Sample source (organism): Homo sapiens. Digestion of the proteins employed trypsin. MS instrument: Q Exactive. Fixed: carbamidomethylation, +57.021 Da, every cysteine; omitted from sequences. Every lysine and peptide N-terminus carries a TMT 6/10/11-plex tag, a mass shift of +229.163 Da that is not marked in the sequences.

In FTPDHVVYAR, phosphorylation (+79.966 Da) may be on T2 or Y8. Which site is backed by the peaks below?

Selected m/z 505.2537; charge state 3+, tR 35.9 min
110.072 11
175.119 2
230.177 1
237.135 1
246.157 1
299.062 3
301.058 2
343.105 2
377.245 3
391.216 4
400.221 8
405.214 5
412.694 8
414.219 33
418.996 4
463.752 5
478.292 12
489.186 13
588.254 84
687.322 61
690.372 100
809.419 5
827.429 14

What is seen for y4 at 588.254, y5 at 687.322 and b4 at 690.372 fits Y8 and does not fit T2. The modification is assigned to Y8: FTPDHVVY[+79.9663]AR.

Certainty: confident, 99%
Fragment assignments: 175.119 y1; 246.157 y2; 489.186 y3; 588.254 y4; 687.322 y5; 412.694 y6 2+; 377.245 b1; 478.292 b2; 690.372 b4; 827.429 b5; 414.219 b5 2+; 463.752 b6 2+; 809.419 b5-H2O; 405.214 b5-H2O 2+; 237.135 int HV; 343.105 int VY[+79.9663]; 110.072 immonium H